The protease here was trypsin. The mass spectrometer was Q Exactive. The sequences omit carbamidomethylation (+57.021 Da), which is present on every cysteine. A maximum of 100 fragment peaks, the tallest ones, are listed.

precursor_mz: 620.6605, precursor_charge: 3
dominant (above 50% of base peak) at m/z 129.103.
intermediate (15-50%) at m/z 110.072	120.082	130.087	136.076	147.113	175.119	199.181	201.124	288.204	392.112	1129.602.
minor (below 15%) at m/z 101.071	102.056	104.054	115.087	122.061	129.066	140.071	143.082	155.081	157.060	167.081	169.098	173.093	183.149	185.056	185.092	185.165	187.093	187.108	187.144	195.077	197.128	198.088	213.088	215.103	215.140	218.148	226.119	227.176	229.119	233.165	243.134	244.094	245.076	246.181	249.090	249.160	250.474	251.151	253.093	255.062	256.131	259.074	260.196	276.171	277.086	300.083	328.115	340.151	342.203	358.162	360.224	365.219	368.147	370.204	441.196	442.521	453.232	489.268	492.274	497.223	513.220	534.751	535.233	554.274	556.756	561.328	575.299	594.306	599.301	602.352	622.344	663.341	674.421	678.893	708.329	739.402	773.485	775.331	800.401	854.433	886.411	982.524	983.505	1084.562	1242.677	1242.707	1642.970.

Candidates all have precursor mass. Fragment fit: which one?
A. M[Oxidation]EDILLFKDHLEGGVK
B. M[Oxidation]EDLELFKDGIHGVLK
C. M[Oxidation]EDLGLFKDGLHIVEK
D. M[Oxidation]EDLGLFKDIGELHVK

A, M[Oxidation]EDILLFKDHLEGGVK. b and y ions with a match: 13 for A, 4 for B, 3 for C and 4 for D.

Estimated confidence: 99%
Peak labels:
- 102.056: imm(E)
- 104.054: imm(M)
- 110.072: imm(H)
- 120.082: imm(F)
- 129.103: y1-H2O
- 130.087: y1-NH3
- 147.113: y1
- 213.088: b2-CH4SO
- 244.094: int EGG
- 246.181: y2
- 249.090: a2
- 259.074: b2-H2O
- 277.086: b2
- 328.115: b3-CH4SO
- 340.151: int EDI-H2O
- 342.203: int DIL
- 358.162: int EDI
- 360.224: y4
- 370.204: y7++
- 392.112: b3
- 441.196: b4-CH4SO
- 489.268: y5
- 602.352: y6
- 739.402: y7
- 854.433: y8
- 982.524: y9
- 1129.602: y10
- 1242.677: y11